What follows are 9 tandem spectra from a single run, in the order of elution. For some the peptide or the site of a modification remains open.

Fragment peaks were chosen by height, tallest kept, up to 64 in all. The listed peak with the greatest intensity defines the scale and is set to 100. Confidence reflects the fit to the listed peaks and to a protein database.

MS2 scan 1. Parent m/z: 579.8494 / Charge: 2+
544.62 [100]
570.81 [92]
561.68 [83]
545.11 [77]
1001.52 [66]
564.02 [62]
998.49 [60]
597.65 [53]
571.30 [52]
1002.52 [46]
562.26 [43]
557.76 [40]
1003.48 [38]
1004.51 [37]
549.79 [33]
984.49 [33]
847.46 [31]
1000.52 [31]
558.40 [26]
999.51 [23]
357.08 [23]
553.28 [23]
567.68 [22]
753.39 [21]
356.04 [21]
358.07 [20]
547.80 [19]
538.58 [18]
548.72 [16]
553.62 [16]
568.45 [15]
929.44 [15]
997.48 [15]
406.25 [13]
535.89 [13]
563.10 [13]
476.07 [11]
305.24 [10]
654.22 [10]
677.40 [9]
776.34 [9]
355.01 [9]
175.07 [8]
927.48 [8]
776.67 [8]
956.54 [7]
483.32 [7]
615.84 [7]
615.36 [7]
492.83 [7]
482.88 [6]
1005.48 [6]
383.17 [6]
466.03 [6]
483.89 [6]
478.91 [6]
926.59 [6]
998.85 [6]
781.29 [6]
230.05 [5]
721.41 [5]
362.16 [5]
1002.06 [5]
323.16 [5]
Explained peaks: 175.07 y1, 383.17 y3, 553.28 y5, 654.22 y6, 753.39 y7, 406.25 b1, 677.40 b4, 776.34 b5, 847.46 b6, 984.49 b7, 492.83 b7++, 956.54 a7, 570.81 prec-H2O++
Best match: (+304.21)-TVTAVAHR
Probability correct: 90%
Modifications: a TMTpro tag on the N-terminus
Share of listed intensity explained: 18%
From protein: Glycerophosphoryl diester phosphodiesterase (KY5_5818, A0A291QH44)

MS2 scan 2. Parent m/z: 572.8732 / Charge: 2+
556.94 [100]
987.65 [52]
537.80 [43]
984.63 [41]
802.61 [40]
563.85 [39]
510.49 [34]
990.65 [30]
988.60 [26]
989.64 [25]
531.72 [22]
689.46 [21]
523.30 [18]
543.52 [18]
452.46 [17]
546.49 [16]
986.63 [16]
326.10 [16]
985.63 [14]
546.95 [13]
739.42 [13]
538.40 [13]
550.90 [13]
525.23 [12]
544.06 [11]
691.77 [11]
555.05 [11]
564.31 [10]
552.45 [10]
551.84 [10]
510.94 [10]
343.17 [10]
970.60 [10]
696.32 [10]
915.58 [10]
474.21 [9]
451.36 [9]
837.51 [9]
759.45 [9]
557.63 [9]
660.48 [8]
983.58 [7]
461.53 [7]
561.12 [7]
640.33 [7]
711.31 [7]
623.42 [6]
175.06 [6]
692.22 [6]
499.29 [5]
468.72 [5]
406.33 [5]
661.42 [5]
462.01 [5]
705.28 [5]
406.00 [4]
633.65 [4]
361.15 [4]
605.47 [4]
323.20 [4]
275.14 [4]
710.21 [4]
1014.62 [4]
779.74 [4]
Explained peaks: 175.06 y1, 343.17 y3, 640.33 y6, 739.42 y7, 406.33 b1, 689.46 b4, 802.61 b5, 970.60 b7, 326.10 y3-NH3, 623.42 y6-NH3, 563.85 prec-H2O++
Best match: (+304.21)-TVALIPAR
Probability correct: 70%

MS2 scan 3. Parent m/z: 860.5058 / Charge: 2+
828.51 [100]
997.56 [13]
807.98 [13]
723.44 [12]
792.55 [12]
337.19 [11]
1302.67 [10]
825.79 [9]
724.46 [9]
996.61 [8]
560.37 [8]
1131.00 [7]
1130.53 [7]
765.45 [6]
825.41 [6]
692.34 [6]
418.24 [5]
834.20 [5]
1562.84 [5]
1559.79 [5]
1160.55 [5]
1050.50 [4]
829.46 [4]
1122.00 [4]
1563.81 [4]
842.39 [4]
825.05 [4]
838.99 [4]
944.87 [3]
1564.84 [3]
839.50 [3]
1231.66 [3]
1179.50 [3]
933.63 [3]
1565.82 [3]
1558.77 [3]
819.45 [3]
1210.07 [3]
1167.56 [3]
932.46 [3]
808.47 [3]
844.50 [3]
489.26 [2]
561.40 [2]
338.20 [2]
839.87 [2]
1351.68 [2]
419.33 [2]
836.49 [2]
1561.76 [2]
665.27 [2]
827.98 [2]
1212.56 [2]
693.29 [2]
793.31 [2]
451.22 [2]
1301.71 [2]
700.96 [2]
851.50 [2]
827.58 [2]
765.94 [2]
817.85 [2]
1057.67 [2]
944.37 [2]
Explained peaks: nothing assigned
Best match: no confident match

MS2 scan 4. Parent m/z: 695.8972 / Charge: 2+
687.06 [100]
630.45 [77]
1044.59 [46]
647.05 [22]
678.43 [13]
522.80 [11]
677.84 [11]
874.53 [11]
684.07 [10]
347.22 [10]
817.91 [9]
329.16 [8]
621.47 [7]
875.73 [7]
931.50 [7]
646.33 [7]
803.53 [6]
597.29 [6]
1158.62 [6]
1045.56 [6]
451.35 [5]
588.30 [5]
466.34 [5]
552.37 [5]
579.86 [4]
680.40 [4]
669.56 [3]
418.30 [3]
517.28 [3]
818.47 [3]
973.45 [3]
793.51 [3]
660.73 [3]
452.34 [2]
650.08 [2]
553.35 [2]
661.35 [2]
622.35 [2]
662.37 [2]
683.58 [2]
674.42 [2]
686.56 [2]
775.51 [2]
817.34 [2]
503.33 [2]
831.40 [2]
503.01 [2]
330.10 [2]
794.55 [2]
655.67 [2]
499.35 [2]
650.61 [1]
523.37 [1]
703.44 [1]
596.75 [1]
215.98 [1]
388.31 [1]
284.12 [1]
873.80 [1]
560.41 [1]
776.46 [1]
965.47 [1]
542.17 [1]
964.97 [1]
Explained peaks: nothing assigned
Best match: no reliable match

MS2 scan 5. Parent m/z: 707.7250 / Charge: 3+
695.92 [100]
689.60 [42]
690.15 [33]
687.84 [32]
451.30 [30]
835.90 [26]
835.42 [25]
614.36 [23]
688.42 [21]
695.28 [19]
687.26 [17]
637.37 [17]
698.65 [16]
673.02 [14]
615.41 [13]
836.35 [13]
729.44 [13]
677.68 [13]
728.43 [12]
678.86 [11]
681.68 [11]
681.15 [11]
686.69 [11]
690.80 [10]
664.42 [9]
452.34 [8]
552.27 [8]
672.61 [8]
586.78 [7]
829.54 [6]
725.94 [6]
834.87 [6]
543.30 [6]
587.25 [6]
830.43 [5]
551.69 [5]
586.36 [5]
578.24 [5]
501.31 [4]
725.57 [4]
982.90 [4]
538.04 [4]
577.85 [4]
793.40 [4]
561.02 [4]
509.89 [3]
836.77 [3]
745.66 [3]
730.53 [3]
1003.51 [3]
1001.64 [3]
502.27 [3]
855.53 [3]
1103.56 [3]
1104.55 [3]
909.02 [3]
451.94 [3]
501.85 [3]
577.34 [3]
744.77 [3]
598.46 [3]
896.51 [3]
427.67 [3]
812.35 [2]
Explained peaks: nothing assigned
Best match: no peptide assigned

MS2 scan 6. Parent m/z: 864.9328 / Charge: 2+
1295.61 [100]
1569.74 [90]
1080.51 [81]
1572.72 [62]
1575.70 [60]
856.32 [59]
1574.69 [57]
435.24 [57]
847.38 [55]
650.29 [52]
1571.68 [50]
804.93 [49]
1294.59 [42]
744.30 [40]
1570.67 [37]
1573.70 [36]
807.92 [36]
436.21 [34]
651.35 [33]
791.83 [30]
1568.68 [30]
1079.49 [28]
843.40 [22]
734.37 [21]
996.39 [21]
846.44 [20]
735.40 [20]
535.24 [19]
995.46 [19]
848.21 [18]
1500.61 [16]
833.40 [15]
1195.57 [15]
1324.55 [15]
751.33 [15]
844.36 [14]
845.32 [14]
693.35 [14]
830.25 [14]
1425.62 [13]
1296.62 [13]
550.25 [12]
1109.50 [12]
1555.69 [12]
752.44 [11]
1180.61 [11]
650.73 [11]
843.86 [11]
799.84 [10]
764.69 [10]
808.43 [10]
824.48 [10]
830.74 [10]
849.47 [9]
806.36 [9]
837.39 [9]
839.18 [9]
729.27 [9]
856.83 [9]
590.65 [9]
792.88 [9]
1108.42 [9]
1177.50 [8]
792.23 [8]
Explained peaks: 435.24 y3, 550.25 y4, 734.37 y6, 1079.49 y9, 535.24 b2, 650.29 b3, 751.33 b4, 995.46 b6, 1108.42 b7, 1294.59 b9, 846.44 y7-NH3, 1177.50 y10-NH3, 856.32 prec-H2O++
Best match: (+304.21)-TEDTDELADLFR
Probability correct: 80%

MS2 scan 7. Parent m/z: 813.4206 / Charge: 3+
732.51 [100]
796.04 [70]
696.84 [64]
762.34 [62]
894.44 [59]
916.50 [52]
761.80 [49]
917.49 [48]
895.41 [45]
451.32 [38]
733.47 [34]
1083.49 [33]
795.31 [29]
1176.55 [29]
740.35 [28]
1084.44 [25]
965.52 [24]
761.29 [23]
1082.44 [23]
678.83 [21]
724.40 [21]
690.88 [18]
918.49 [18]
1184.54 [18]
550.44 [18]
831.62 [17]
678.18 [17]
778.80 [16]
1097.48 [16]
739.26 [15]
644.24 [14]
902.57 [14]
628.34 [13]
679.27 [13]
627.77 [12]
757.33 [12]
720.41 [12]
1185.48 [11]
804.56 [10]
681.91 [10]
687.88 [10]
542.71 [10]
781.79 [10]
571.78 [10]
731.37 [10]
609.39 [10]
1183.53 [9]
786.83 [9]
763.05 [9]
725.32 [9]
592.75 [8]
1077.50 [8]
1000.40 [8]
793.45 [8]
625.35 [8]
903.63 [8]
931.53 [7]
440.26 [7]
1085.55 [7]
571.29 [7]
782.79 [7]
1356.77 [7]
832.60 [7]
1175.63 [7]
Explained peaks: nothing assigned
Best match: unidentified

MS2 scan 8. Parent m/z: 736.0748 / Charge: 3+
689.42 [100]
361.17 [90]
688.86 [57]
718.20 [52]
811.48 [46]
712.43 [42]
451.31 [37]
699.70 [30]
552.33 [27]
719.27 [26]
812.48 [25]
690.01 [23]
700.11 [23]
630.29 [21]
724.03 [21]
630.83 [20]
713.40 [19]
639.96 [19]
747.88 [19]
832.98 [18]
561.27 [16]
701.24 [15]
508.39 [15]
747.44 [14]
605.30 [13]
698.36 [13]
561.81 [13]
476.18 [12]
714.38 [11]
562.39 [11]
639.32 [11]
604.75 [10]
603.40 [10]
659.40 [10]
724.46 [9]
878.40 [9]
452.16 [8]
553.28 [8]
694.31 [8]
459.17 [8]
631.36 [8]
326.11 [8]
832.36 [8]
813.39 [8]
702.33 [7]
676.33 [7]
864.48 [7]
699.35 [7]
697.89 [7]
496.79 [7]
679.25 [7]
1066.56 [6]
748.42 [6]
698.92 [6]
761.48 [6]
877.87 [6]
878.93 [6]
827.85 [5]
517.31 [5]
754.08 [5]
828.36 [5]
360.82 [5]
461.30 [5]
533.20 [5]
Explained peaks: nothing assigned
Best match: no confident match

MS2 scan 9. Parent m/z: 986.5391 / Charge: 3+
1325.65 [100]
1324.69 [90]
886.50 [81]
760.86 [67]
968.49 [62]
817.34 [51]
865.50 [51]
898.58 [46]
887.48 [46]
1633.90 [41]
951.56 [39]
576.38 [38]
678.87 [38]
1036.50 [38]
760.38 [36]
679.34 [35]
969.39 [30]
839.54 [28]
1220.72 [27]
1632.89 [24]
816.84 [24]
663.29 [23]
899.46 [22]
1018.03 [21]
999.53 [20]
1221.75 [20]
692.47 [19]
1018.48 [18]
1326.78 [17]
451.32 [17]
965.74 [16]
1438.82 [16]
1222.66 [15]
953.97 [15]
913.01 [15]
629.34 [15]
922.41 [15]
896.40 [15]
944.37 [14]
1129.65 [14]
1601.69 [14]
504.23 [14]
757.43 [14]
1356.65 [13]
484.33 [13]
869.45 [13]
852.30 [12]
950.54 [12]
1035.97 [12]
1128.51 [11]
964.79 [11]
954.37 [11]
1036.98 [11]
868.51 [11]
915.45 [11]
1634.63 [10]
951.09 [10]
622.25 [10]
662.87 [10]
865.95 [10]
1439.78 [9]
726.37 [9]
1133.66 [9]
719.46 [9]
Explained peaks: nothing assigned
Best match: no reliable match

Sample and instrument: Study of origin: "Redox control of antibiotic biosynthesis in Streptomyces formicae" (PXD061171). This sample is of Streptomyces formicae origin. Experimental condition: material: whole-cell biomass; medium: SFM agar; time: 5 days growth. Proteins were proteolysed with trypsin. Mass spectrometer: Orbitrap Eclipse. Fragmentation method: CID. Expect fragment mass errors of up to 0.5 m/z.